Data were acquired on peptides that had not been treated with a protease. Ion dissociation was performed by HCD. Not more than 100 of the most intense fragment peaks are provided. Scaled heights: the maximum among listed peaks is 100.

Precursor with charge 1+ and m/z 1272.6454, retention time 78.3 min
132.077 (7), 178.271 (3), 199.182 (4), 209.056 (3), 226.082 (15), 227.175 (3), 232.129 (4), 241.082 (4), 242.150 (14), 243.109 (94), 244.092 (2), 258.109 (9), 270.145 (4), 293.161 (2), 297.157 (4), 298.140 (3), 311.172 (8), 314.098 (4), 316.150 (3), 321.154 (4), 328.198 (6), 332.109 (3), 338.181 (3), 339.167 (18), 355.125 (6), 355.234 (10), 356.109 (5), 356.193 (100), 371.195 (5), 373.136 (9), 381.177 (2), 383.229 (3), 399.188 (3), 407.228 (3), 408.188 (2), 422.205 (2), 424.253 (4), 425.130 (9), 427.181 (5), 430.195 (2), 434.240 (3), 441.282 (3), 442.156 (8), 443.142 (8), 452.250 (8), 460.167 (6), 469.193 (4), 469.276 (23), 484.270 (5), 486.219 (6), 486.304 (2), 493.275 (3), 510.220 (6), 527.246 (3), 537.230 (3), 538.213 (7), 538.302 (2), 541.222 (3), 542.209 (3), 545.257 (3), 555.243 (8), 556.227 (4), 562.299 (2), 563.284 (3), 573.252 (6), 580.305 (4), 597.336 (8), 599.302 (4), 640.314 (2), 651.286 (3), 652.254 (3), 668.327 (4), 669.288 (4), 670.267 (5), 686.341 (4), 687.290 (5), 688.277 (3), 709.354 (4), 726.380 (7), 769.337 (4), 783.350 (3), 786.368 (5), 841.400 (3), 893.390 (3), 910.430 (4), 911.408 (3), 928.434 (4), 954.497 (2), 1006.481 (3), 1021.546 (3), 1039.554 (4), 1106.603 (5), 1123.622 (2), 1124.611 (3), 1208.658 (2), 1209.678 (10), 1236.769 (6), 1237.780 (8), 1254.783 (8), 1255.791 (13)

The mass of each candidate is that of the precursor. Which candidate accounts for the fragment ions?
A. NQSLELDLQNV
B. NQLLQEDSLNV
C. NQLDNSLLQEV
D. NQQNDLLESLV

B
The b and y ion matches total 2 for A, 8 for B, 2 for C and 1 for D.

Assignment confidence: near certain
Fragment assignments: 232.129 (y2), 243.109 (b2), 298.140 (internal-DSL-H2O), 314.098 (internal-EDS-H2O), 316.150 (internal-DSL), 328.198 (a3), 332.109 (internal-EDS), 355.125 (internal-QED-H2O), 355.234 (internal-QLL), 356.193 (b3), 371.195 (internal-LQE), 373.136 (internal-QED), 430.195 (internal-DSLN), 441.282 (a4), 460.167 (internal-QEDS), 469.276 (b4), 486.219 (internal-LQED), 580.305 (b5-NH3), 597.336 (b5), 709.354 (b6-NH3), 726.380 (b6), 786.368 (y7-H2O), 841.400 (b7), 910.430 (b8-H2O), 911.408 (b8-NH3), 928.434 (b8)